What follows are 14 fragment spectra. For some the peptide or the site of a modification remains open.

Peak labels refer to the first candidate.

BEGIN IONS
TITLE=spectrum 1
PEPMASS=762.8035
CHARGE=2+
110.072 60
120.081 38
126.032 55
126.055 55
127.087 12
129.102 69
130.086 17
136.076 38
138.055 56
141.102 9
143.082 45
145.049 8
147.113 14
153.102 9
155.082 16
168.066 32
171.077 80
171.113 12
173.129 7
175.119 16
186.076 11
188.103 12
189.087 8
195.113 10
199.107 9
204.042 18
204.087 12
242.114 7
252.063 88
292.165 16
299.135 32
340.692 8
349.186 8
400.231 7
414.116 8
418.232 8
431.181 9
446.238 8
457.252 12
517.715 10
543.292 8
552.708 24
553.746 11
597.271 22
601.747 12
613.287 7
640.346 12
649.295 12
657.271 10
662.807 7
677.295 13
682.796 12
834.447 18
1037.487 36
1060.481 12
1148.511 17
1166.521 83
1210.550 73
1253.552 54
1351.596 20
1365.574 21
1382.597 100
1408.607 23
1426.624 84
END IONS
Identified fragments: none
Suggested sequence: unknown

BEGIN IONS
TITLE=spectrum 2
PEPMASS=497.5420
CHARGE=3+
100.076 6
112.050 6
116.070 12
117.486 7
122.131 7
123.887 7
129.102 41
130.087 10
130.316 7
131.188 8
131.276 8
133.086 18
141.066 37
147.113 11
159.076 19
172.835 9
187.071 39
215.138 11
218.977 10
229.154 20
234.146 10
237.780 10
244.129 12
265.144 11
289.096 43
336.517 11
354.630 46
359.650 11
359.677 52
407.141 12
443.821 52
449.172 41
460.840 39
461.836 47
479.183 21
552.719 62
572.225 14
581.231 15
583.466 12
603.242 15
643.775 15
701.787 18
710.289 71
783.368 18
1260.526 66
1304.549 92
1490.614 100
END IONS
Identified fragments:
129.102: y1-H2O+
130.087: y1-NH3+
147.113: y1+
159.076: a2+
187.071: b2+
215.138: y4-NH3++
234.146: y2+
359.650: b6++
581.231: b5+
643.775: y10-H2O++
701.787: y11-NH3++
710.289: y11++
1304.549: y10+
1490.614: precursor+
Suggested sequence: ADKVS(+79.97)HS(+79.97)C(+57.02)LVSK (0.30); alternatively ADKVSHS(+79.97)C(+57.02)LVS(+79.97)K (0.05)

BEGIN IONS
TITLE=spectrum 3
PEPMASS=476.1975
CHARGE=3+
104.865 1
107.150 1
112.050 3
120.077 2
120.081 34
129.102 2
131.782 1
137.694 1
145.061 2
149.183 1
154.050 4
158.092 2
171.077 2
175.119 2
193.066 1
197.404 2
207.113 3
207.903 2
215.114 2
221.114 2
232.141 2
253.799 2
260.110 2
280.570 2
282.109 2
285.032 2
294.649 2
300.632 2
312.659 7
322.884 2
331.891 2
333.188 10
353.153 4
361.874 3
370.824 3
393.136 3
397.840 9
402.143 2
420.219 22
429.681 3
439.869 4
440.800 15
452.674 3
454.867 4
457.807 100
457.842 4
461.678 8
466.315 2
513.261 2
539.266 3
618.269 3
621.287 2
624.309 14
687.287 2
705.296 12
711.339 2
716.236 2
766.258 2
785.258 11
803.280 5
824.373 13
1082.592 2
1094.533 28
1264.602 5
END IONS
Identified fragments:
120.081: imm F
145.061: int(GS)
158.092: y1-NH3+
171.077: b2-CH4SO+
175.119: y1+
215.114: y2-NH3+
232.141: y2+
312.659: y6++
333.188: y3+
353.153: b7-H3PO4++
393.136: b7-H2O++
402.143: b7++
420.219: y4+
454.867: precursor-CH4SO+++
513.261: y10++
618.269: b6-H3PO4+
621.287: y12-H3PO4++
624.309: y6+
705.296: b7-H3PO4+
711.339: y7+
716.236: b6+
785.258: b7-H2O+
803.280: b7+
1094.533: y11-H3PO4+
Suggested sequence: SM(+15.99)S(+79.97)RTGSFGSTGR (0.90)

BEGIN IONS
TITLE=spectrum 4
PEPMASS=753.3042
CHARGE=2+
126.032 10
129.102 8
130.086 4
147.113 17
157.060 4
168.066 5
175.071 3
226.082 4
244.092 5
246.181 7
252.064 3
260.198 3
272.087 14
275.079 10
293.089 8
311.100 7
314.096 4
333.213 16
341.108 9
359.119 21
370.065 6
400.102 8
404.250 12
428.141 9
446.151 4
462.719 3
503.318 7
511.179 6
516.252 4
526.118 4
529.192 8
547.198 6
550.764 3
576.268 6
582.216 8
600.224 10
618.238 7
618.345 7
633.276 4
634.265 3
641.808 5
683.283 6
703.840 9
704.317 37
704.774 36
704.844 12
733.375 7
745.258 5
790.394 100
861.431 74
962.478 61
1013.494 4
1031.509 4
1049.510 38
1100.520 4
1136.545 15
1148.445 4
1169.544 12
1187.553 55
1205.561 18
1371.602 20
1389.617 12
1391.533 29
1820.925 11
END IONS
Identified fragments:
129.102: y1-H2O+
130.086: y1-NH3+
147.113: y1+
175.071: a2+
244.092: int(AGD)
246.181: y2+
272.087: b3-H3PO4+
333.213: y3+
359.119: b4-H3PO4+
370.065: b3+
404.250: y4+
446.151: b5-H3PO4+
503.318: y5+
516.252: y11-H2O++
526.118: b5-H2O+
547.198: b6-H3PO4+
618.238: b7-H3PO4+
618.345: y6+
704.317: precursor-H3PO4++
733.375: y7+
790.394: y8+
861.431: y9+
962.478: y10+
1031.509: y11-H2O+
1049.510: y11+
1136.545: y12+
1205.561: y13-H3PO4+
Suggested sequence: SDS(+79.97)SSTAGDDVASVK (0.60); alternatively S(+79.97)DSSSTAGDDVASVK (0.35)

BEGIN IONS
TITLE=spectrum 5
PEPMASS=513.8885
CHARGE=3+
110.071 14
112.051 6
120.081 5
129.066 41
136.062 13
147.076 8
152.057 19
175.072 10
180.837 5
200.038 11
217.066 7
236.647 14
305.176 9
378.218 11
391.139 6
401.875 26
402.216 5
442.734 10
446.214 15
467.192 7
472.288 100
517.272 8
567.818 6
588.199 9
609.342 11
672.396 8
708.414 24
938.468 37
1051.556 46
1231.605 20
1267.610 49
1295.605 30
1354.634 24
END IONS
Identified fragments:
110.071: imm H
147.076: a2+
175.072: b2+
236.647: y4++
305.176: y5++
467.192: int(DDVH)
472.288: y4+
517.272: y9-H2O++
609.342: y5+
708.414: y6+
938.468: y8+
1051.556: y9+
1267.610: y11-H3PO4+
1354.634: y12-H3PO4+
Suggested sequence: SSS(+79.97)M(+15.99)IDDVHPTVR (0.65); alternatively SS(+79.97)SM(+15.99)IDDVHPTVR (0.20); alternatively S(+79.97)SSM(+15.99)IDDVHPTVR (0.15)

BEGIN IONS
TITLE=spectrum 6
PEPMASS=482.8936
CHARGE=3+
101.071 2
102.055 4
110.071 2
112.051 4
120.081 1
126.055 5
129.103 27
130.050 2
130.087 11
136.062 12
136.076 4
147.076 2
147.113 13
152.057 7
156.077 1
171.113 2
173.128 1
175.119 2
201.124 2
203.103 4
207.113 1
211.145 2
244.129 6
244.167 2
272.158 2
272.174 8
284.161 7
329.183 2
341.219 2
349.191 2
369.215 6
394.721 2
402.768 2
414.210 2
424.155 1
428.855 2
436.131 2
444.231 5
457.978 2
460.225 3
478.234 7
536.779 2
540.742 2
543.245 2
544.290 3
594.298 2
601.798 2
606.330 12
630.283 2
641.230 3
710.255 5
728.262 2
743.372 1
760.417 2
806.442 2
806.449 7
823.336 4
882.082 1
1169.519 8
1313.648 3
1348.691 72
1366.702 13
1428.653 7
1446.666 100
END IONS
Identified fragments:
102.055: imm E
129.103: y1-H2O+
130.087: y1-NH3+
147.113: y1+
349.191: y3+
394.721: y7-H2O++
414.210: b4-H3PO4+
460.225: y4-H2O+
478.234: y4+
540.742: b9-H2O++
601.798: b11-H3PO4++
606.330: y5+
630.283: b6-H3PO4+
641.230: b5+
710.255: b6-H2O+
728.262: b6+
743.372: b7-H3PO4+
806.442: y7+
823.336: b7-H2O+
1169.519: b10+
1446.666: precursor+
Suggested sequence: S(+79.97)RSTESIKEAMK (0.50); alternatively SRS(+79.97)TESIKEAMK (0.35); alternatively SRST(+79.97)ESIKEAMK (0.10)

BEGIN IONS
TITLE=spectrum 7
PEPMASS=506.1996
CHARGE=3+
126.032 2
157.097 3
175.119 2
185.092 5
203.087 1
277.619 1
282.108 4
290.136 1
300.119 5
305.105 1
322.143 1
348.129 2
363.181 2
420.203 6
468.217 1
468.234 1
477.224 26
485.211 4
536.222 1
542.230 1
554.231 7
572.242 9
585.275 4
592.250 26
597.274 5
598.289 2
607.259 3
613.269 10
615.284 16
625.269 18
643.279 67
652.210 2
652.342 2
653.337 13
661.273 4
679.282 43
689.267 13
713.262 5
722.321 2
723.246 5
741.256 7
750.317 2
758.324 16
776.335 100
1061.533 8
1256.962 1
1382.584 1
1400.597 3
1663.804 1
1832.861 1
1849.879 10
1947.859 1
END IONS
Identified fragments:
157.097: int(PS-CO)
175.119: y1+
185.092: int(PS)
282.108: int(PSD-H2O)
300.119: int(PSD)
322.143: b7-H3PO4++
363.181: y3+
420.203: y4+
477.224: y5+
485.211: b5-H3PO4+
572.242: b6-H3PO4+
592.250: y6+
643.279: b7-H3PO4+
652.210: b6-H2O+
661.273: y7-H2O+
679.282: y7+
713.262: a7+
723.246: b7-H2O+
741.256: b7+
758.324: y8-H2O+
776.335: y8+
Suggested sequence: S(+79.97)SRGDSAPSDGGGMR (0.50); alternatively SS(+79.97)RGDSAPSDGGGMR (0.45)

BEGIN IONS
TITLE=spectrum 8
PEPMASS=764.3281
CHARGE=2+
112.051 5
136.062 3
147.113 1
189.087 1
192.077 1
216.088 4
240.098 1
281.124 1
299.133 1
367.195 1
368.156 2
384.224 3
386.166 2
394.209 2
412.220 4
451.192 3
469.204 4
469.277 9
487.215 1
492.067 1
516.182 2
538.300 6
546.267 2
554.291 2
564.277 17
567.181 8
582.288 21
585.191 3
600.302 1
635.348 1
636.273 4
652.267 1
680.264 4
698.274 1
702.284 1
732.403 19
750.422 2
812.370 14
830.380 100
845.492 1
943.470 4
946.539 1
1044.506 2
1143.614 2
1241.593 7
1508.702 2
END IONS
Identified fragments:
147.113: y1+
189.087: b2+
386.166: b4-H3PO4+
469.277: y5+
487.215: b5-H3PO4+
516.182: int(PPS(+79.97)PG)
538.300: y6-H3PO4+
567.181: b5-H2O+
585.191: b5+
600.302: b6-H3PO4+
635.348: y7-H3PO4+
636.273: y6+
680.264: b6-H2O+
698.274: b6+
732.403: y8-H3PO4+
812.370: y8-H2O+
830.380: y8+
845.492: y9-H3PO4+
943.470: y9+
946.539: y10-H3PO4+
1044.506: y10+
1241.593: y12-H3PO4+
Suggested sequence: TSS(+79.97)QTIPPS(+79.97)PGPAK (0.98)

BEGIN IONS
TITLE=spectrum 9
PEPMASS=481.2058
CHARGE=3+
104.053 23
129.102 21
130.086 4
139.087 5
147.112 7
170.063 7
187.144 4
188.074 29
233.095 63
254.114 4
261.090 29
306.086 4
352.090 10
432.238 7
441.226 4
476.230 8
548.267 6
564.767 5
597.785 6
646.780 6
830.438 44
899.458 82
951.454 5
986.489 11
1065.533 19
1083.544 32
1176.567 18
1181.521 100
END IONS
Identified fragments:
104.053: imm M
129.102: y1-H2O+
130.086: y1-NH3+
147.112: y1+
233.095: a2+
261.090: b2+
352.090: int(PSS(+79.97))
548.267: y5+
646.780: y12-H2O++
830.438: y8+
899.458: y9-H3PO4+
986.489: y10-H3PO4+
1083.544: y11-H3PO4+
1181.521: y11+
Suggested sequence: MEPSS(+79.97)PGKETGNK (0.85); alternatively MEPS(+79.97)SPGKETGNK (0.15)

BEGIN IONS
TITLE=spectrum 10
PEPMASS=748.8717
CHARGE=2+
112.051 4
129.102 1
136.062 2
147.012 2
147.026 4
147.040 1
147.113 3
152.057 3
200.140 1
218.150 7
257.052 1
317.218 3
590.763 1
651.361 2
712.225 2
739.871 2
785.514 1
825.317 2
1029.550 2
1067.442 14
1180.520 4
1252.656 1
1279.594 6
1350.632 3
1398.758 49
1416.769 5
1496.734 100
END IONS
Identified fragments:
129.102: y1-H2O+
147.113: y1+
200.140: y2-H2O+
218.150: y2+
317.218: y3+
590.763: b10++
712.225: b6+
739.871: precursor-H2O++
785.514: y7+
825.317: b7+
1067.442: b9+
1180.520: b10+
1252.656: b12-H3PO4+
1279.594: b11+
1350.632: b12+
1496.734: precursor+
Suggested sequence: S(+79.97)RSADDLLELVAK (0.50); alternatively SRS(+79.97)ADDLLELVAK (0.50)

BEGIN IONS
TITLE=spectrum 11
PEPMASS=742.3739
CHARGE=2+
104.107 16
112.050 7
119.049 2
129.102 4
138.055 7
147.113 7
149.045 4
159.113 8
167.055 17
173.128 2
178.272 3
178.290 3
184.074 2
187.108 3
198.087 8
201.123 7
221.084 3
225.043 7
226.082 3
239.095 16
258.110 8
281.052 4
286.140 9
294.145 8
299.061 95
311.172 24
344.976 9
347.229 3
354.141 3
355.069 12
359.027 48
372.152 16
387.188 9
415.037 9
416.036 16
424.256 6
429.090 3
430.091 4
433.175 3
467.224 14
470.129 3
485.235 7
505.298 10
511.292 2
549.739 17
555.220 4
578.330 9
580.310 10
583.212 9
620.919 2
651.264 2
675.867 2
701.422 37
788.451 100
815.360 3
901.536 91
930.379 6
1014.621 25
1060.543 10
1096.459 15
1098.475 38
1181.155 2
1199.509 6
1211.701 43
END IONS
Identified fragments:
129.102: y1-H2O+
147.113: y1+
347.229: y3+
372.152: b4-H3PO4+
470.129: b4+
485.235: b5-H3PO4+
505.298: y5+
555.220: a5+
583.212: b5+
701.422: y7+
788.451: y8+
901.536: y9+
1014.621: y10+
1211.701: y12-H2O+
Suggested sequence: S(+79.97)SSQLISPVGTSIK (0.55); alternatively SSS(+79.97)QLISPVGTSIK (0.35); alternatively SS(+79.97)SQLISPVGTSIK (0.10)

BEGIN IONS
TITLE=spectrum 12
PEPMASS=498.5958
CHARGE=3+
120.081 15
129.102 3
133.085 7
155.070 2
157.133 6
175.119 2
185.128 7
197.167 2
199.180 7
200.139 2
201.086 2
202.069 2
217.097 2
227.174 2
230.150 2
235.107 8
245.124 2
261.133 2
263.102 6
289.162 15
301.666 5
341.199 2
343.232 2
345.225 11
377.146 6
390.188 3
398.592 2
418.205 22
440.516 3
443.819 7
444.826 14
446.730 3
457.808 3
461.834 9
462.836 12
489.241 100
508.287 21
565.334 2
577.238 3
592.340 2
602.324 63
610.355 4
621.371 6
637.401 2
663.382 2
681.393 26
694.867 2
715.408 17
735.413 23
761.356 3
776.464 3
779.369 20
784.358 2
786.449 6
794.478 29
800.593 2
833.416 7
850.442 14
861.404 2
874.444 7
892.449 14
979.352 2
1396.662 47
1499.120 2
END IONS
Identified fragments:
157.133: int(LA-CO)
175.119: y1+
185.128: int(LA)
199.180: int(LI-CO)
201.086: int(AE)
227.174: int(LI)
230.150: b2+
245.124: y4++
289.162: y2+
301.666: y5++
341.199: b7-H3PO4++
390.188: b7++
418.205: y3+
446.730: b8++
489.241: y4+
577.238: b5-H2O+
602.324: y5+
610.355: b6-H3PO4+
681.393: b7-H3PO4+
715.408: y6+
761.356: b7-H2O+
779.369: b7+
786.449: y7+
794.478: b8-H3PO4+
874.444: b8-H2O+
892.449: b8+
Suggested sequence: TKS(+79.97)PTLALIAENR (0.90); alternatively TKSPT(+79.97)LALIAENR (0.05)

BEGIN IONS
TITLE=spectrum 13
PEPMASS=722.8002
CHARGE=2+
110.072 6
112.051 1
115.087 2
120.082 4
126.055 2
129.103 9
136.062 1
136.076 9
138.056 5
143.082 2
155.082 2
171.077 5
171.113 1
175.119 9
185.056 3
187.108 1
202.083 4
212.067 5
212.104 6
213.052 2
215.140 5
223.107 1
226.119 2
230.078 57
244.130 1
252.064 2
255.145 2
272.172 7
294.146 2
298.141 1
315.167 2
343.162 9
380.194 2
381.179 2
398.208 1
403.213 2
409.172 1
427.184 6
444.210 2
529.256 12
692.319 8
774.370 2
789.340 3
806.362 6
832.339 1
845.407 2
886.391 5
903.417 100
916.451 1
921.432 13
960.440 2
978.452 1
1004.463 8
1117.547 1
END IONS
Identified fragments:
136.076: imm Y
175.119: y1+
202.083: a2+
212.067: b2-H2O+
212.104: int(PN)
213.052: b2-NH3+
215.140: int(LT)
230.078: b2+
255.145: y2-NH3+
272.172: y2+
315.167: a3+
343.162: b3+
403.213: y3+
427.184: b4-NH3+
444.210: b4+
529.256: y5-H3PO4+
692.319: y6-H3PO4+
806.362: y7-H3PO4+
903.417: y8-H3PO4+
1004.463: y9-H3PO4+
1117.547: y10-H3PO4+
Suggested sequence: DNLTPNYGS(+79.97)MPR (0.99)

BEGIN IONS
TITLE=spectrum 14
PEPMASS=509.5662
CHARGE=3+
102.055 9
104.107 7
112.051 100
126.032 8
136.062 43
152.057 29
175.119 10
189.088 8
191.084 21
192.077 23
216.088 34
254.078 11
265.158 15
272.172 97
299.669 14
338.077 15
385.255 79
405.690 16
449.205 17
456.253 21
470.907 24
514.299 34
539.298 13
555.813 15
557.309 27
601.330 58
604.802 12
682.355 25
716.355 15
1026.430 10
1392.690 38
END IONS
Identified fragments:
102.055: imm E
175.119: y1+
272.172: y2+
385.255: y3+
456.253: b4+
514.299: y4+
539.298: b5-H2O+
557.309: b5+
601.330: y5+
716.355: y6+
Suggested sequence: LRGETS(+79.97)SDSELPR (0.45); alternatively LRGETSS(+79.97)DSELPR (0.45); alternatively LRGET(+79.97)SSDSELPR (0.05)

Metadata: Sample from Exaiptasia diaphana. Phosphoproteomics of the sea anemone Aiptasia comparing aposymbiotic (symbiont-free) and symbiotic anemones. The protein sample was treated with trypsin for digestion. These are deconvoluted peaks, so an ion of higher charge, the precursor included, can appear at its 1+ m/z.